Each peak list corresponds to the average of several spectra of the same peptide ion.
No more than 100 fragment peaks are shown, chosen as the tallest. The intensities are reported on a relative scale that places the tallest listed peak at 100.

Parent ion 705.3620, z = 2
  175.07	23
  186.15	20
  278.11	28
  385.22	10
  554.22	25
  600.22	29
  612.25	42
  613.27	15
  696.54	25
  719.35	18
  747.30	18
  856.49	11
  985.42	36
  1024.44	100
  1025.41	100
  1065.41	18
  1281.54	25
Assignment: KGVTPEMLEFMK
ID confidence: near certain
Formula: C63H104N14O18S2
Monoisotopic mass: 1408.7094 Da
Stretches of unproven order: V3-T4, P5-E6, M7-L8, M11-K12
Annotation:
278.11: y2
554.22: y4
1024.44: y8
1281.54: y11
186.15: b2
612.25: b6
856.49: b8
985.42: b9
696.54: precursor-H2O^2+
613.27: b6 M+1

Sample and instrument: Source organism: Zea mays. Dissociation method: HCD. Fragments were measured at unit resolution, so match them within 0.5 m/z.